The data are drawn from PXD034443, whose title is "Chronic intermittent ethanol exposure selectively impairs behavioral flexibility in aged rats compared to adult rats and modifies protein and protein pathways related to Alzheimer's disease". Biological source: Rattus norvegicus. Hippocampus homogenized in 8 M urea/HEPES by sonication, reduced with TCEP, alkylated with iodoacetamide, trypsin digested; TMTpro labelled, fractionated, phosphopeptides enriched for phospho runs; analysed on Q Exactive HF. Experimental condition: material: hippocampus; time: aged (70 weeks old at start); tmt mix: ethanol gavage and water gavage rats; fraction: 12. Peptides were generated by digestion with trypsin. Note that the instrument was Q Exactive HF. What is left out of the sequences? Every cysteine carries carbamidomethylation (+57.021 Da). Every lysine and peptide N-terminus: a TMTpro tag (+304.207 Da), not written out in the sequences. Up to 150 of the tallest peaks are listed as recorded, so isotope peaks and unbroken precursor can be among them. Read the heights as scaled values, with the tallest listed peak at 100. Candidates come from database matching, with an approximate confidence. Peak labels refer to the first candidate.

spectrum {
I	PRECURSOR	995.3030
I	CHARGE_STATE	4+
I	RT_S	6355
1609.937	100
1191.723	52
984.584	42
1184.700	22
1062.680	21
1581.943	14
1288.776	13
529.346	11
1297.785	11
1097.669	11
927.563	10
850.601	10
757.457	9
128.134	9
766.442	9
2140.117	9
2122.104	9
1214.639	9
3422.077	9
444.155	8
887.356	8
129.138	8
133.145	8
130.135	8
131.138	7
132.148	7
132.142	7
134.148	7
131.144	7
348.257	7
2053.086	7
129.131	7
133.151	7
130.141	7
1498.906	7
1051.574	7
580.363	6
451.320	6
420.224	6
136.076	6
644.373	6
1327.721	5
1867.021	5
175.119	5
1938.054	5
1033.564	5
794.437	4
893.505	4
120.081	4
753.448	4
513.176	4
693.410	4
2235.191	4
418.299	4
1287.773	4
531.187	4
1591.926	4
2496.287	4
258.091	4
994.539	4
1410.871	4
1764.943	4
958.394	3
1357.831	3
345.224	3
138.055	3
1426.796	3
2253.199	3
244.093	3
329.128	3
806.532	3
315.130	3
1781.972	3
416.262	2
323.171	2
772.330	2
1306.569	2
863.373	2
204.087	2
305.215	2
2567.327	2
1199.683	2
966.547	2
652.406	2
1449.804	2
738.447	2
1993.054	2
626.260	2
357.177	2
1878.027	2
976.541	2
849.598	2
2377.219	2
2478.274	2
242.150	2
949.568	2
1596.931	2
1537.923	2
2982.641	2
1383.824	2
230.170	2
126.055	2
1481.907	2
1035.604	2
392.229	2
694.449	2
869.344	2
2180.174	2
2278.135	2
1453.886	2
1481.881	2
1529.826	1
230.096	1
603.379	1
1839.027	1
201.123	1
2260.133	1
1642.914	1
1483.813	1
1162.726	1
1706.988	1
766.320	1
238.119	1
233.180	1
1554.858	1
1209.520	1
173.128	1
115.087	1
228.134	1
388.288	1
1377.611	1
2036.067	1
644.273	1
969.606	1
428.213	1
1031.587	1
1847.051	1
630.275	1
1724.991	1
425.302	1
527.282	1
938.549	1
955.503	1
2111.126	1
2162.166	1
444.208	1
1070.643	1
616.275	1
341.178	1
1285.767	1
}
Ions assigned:
| m/z | ion |
|---|---|
| 128.134 | tag reporter |
| 129.131 | tag reporter |
| 129.138 | tag reporter |
| 130.135 | tag reporter |
| 130.141 | tag reporter |
| 131.138 | tag reporter |
| 131.144 | tag reporter |
| 132.142 | tag reporter |
| 132.148 | tag reporter |
| 133.145 | tag reporter |
| 133.151 | tag reporter |
| 134.148 | tag reporter |
| 175.119 | y1 |
| 228.134 | int(GAV) |
| 242.150 | int(LGA) |
| 305.215 | intact tag |
| 315.130 | int(QDA) |
| 323.171 | int(PPQ) |
| 329.128 | int(PCA) |
| 345.224 | y3 |
| 357.177 | int(LQD) |
| 416.262 | y4 |
| 418.299 | b1 |
| 420.224 | int(PPPQ) |
| 428.213 | int(LQDA) |
| 444.155 | int(PCAD) |
| 444.208 | int(DSLQ) |
| 529.346 | y5 |
| 531.187 | int(PCADS) |
| 644.273 | int(PCADSL) |
| 644.373 | y6 |
| 757.457 | y7 |
| 850.601 | b2 |
| 927.563 | y9 |
| 984.584 | y10 |
| 1062.680 | b4 |
| 1097.669 | y11 |
| 1184.700 | y12 |
| 1191.723 | b5 |
| 1288.776 | b6 |
| 1297.785 | y13 |
| 1410.871 | y14 |
| 1481.907 | y15 |
| 1596.931 | y16 |
| 1706.988 | y17-18 |
| 1724.991 | y17 |
| 1781.972 | b28^2 |
| 2036.067 | b13-18 |
| 2253.199 | y22-18 |
Proposed peptides:
  LKPDEPPPQPCADSLQDALLSLGAVIDIAGLR [99%]
Elemental formula: C164[13C]14H295N41[15N]4O54S | Theoretical neutral mass: 3977.1793 Da | Explained intensity: 49% | Neutral mass: 3977.183 Da | Stretches of unproven order: P3-D4, P7-L15, A24-V25, G30-L31